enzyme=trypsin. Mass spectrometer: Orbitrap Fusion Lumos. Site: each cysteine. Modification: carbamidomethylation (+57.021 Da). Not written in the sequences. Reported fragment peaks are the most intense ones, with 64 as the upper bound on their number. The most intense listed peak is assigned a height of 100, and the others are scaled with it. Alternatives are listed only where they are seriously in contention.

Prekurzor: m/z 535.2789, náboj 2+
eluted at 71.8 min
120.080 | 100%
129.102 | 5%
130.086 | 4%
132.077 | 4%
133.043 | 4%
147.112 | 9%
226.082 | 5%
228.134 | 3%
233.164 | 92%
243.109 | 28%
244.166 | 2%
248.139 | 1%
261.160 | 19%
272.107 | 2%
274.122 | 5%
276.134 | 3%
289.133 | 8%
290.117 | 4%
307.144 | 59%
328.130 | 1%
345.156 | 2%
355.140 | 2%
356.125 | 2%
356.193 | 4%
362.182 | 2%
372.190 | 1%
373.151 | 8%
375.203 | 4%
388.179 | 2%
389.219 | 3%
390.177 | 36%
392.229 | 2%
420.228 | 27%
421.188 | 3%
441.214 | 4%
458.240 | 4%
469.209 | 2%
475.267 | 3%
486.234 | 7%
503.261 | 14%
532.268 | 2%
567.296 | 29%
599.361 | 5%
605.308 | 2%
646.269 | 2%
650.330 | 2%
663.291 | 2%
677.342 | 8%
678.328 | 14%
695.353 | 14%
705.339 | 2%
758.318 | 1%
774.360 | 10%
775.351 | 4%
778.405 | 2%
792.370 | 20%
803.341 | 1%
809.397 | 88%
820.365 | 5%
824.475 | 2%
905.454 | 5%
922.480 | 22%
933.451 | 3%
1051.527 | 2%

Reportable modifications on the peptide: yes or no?
Modifications to report: none.

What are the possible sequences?
FLNQFICK (prob. 99%)

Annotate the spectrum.
120.080 [Imm-F]; 129.102 [y1-H2O]; 130.086 [y1-NH3]; 133.043 [Imm-C(cam)]; 147.112 [y1]; 228.134 [LN internal]; 233.164 [a2]; 243.109 [NQ internal]; 248.139 [QF-CO internal]; 261.160 [b2]; 274.122 [IC internal]; 276.134 [QF internal]; 289.133 [y2-H2O]; 290.117 [y2-NH3]; 307.144 [y2]; 356.193 [LNQ internal]; 375.203 [b3]; 389.219 [QFI internal]; 390.177 [NQF internal]; 420.228 [y3]; 421.188 [FIC internal]; 475.267 [a4]; 486.234 [b4-NH3]; 503.261 [b4]; 567.296 [y4]; 650.330 [b5]; 678.328 [y5-NH3]; 695.353 [y5]; 792.370 [y6-NH3]; 809.397 [y6]; 905.454 [y7-NH3]; 922.480 [y7]

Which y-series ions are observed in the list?
y1, y2, y3, y4, y5, y6 and y7.